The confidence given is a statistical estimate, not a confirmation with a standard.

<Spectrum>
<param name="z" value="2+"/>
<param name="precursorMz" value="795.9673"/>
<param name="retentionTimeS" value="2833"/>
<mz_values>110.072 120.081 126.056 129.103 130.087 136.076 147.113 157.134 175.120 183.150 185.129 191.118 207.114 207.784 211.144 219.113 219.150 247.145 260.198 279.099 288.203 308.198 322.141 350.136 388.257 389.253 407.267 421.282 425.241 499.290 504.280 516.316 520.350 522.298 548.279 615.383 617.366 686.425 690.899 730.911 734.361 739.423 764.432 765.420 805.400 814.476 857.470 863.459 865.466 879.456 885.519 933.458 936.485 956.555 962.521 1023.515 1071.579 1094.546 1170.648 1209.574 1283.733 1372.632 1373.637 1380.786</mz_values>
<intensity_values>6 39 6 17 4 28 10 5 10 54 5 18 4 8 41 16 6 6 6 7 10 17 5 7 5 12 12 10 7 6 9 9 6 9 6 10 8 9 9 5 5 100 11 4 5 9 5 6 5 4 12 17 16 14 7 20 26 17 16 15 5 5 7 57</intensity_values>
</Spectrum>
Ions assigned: y1 +K (147.113), y2 +L (260.198), y3 +Q (388.257), y4 +Q (516.316), y5 +V (615.383), y6 +A (686.425), y7 +Q (814.476), y8 +A (885.519), y9 +A (956.555), y10 +D (1071.579), y11 +V (1170.648), y12 +L (1283.733), y13 +P (1380.786), y13++ (690.899), y14++ +P (739.423), b2 +LP (211.144), b3 +P (308.198), b4 +L (421.282), b5 +V (520.350), y1-H2O (129.103), y1-NH3 (130.087), y4-NH3 (499.290), y14-NH3++ (730.911), b6-H2O (617.366), a2 (183.150), int PPLV (407.267), int PLVD (425.241)
Hits:
1. LPPLVDAAQAVQQLK, 99%
PTMs: none
Elemental formula: C72H123N19O21
Calculated mass: 1589.9141 Da
Error: +3.7 ppm
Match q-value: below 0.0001

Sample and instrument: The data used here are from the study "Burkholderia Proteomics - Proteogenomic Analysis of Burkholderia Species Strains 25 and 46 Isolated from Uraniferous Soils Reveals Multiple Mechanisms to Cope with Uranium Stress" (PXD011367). The sample analysed here came from Burkholderia sp. H5.7(2011). Experimental condition: strain: SRS-46; genome: SAMN08567954; material: cells; treatment: untreated (no uranium); dose: 0 µM uranium; time: 1 day; medium: 4 M medium with 0.04% yeast extract. enzyme=trypsin. The data come from Q Exactive.